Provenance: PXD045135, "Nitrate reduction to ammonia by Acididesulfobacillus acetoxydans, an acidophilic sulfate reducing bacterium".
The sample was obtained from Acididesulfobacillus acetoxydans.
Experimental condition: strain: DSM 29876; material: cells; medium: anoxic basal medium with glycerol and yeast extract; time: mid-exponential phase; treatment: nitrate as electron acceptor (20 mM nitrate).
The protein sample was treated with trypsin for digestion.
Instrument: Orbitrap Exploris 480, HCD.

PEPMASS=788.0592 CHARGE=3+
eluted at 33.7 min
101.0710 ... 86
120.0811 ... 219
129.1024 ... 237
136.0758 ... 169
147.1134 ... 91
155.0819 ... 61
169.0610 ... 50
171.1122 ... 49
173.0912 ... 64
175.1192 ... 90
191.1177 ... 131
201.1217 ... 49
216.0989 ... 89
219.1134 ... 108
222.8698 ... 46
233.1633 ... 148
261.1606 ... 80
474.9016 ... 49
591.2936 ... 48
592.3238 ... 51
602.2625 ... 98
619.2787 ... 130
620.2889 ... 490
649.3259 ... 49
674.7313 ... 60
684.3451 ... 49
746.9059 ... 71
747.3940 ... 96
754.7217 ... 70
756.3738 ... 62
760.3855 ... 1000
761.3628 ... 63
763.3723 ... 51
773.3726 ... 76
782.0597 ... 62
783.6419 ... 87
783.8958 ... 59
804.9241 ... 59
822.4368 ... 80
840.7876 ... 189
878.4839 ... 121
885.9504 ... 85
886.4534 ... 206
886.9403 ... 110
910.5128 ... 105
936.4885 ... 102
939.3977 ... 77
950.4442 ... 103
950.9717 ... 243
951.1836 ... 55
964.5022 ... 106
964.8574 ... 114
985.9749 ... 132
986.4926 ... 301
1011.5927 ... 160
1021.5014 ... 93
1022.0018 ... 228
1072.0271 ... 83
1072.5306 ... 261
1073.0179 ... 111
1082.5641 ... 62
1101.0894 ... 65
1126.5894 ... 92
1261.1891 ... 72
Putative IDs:
1. AFTAAEYDYFARLEN[Deamidated]VPVER | favoured, 75%
Precursor neutral mass: 2361.156 Da
Peak identities:
- 120.0811: Imm-F
- 136.0758: Imm-Y
- 175.1192: y1
- 191.1177: a2
- 219.1134: b2
- 592.3238: y10²⁺
- 747.3940: y12²⁺
- 782.0597: p-H2O³⁺
- 804.9241: y13²⁺
- 886.4534: y14²⁺
- 950.9717: y15²⁺
- 986.4926: y16²⁺
- 1021.5014: b18-NH3²⁺
- 1022.0018: y17²⁺
- 1072.5306: y18²⁺